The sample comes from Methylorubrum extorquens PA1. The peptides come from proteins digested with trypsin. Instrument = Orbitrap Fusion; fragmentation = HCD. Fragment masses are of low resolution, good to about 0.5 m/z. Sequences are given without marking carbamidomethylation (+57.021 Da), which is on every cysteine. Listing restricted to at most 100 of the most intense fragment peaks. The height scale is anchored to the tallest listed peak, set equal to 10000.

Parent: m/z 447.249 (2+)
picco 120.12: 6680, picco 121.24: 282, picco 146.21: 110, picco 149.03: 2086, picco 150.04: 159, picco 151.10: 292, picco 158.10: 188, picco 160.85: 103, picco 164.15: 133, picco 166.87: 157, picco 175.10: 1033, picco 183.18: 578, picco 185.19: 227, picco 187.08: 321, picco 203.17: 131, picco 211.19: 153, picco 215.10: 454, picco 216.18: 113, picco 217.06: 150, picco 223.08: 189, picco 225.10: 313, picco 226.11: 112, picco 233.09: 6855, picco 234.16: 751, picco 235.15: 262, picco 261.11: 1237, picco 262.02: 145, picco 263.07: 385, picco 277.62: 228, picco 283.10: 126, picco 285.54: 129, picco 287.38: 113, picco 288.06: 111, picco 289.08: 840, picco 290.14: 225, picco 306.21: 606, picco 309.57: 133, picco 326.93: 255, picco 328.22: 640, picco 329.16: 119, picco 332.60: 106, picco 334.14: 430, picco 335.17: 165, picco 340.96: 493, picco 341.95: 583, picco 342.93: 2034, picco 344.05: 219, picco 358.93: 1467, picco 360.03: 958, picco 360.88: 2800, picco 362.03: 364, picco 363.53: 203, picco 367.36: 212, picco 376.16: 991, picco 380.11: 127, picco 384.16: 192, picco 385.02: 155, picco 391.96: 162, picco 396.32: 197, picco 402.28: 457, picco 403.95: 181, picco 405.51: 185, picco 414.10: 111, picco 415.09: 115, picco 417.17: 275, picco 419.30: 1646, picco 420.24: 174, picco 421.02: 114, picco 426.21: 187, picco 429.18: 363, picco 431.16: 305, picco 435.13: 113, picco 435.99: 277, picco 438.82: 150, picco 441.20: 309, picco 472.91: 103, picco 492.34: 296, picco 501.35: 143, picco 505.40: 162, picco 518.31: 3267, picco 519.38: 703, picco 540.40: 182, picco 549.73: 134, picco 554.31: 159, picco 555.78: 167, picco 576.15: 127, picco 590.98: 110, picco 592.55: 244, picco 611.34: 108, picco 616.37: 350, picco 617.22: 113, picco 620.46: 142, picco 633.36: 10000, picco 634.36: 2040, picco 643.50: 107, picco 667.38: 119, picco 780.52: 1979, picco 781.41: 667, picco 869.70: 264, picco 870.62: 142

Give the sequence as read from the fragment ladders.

Taking the precursor at m/z 447.249 with its charge of 2+, we get a neutral mass of 892.483 Da.

From the C-terminus, the y series, with water plus one proton (19.018) as its origin:
y1 175.10: +156.08 = R
y2 306.21: +131.11 = M
y3 419.30: +113.09 = L/I
y4 518.31: +99.01 = V
y5 633.36: +115.05 = D
y6 780.52: +147.16 = F
From the end of the y ladder to the whole peptide (MH+): 112.97 = L/I

b ions: N-terminus first, starting mass one proton (1.007):
b2 261.11: +260.10 = tentatively E + M, or F + L/I, or L/I + M(+15.99), or P + Y, order unknown
b3 376.16: +115.05 = D

The peptide that matches is LFDVLMR, with a calculated mass of 892.484 Da. Note that the steps do not separate L from I.

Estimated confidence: 0.99
Explained peaks: 175.10 (y1+), 306.21 (y2+), 419.30 (y3+), 518.31 (y4+), 633.36 (y5+), 780.52 (y6+), 261.11 (b2+), 376.16 (b3+), 289.08 (y2-NH3+), 402.28 (y3-NH3+), 616.37 (y5-NH3+), 233.09 (a2+), 120.12 (immonium F), 420.24 (y3+ M+1), 519.38 (y4+ M+1), 617.22 (y5-NH3+ M+1), 634.36 (y5+ M+1), 781.41 (y6+ M+1)